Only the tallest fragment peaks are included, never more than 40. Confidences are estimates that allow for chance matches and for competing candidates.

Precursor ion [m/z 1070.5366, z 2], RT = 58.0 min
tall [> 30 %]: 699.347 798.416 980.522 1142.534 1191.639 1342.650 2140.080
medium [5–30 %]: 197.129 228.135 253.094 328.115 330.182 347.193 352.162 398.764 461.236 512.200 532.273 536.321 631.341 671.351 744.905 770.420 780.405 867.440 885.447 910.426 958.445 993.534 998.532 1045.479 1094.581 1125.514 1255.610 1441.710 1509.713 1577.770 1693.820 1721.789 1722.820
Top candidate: LSFVDHVSLPSPDDVANAEK (confident)
Calculated mass: 2139.0484 Da | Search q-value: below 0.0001 | Measured neutral mass: 2139.059 Da
Explained peaks:
347.193 y3+
461.236 y4+
532.273 y5+
631.341 y6+
958.445 y9+
1045.479 y10+
1142.534 y11+
1255.610 y12+
1342.650 y13+
1441.710 y14+
699.347 b6+
798.416 b7+
885.447 b8+
998.532 b9+
1509.713 b14+
1125.514 y11-NH3+
330.182 b3-H2O+
780.405 b7-H2O+
867.440 b8-H2O+
980.522 b9-H2O+
671.351 a6+
770.420 a7+
253.094 int. DH
328.115 int. PDD
352.162 int. VDH
512.200 int. PSPDD

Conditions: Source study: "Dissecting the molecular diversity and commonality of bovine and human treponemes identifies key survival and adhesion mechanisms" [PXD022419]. Conditions of this sample: organism: Treponema phagedenis; material: cell pellet. Proteins were cut into peptides with trypsin. Instrument = Q Exactive.